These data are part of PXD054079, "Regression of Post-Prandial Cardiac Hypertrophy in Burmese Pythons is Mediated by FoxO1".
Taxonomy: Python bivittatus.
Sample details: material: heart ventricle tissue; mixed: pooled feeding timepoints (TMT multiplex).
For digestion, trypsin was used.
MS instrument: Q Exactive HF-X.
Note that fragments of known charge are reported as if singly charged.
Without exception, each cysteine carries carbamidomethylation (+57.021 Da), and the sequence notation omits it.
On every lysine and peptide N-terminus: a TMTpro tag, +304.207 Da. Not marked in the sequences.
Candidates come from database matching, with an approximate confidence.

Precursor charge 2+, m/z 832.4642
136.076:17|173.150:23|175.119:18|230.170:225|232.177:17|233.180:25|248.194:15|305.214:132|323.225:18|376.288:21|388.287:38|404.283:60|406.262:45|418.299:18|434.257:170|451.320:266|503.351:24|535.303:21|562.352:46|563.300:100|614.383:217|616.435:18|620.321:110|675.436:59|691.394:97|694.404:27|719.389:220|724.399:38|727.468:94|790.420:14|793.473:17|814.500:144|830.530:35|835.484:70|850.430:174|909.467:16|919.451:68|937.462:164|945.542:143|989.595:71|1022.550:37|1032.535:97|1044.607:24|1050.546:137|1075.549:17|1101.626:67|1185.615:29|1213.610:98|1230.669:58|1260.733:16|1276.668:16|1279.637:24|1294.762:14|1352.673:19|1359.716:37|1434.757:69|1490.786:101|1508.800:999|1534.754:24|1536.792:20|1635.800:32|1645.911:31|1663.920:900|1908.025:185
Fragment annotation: 451.320 is y1; 614.383 is y2; 727.468 is y3; 814.500 is y4; 945.542 is y5; 1044.607 is y6; 1101.626 is y7; 1230.669 is y8; 434.257 is b1; 563.300 is b2; 620.321 is b3; 719.389 is b4; 850.430 is b5; 937.462 is b6; 1050.546 is b7; 1213.610 is b8; 919.451 is b6-H2O; 1032.535 is b7-H2O; 406.262 is a1; 535.303 is a2; 691.394 is a4; 909.467 is a6; 1022.550 is a7; 1185.615 is a8; 1663.920 is prec; 136.076 is imm. Y; 305.214 is whole tag
Leading candidate: EEGVMSLYK
Confidence: 99%
Modifications: only the fixed ones
Calculated monoisotopic mass: 1662.9148 Da
Backbone bonds with an ion: 8 of 8
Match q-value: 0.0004
Protein: Mitochondrial carnitine/acylcarnitine carrier protein (SLC25A20, A0A9F2WK36)
Protein's organism: Python bivittatus
Observed mass: 1662.914 Da
Stretches of unproven order: none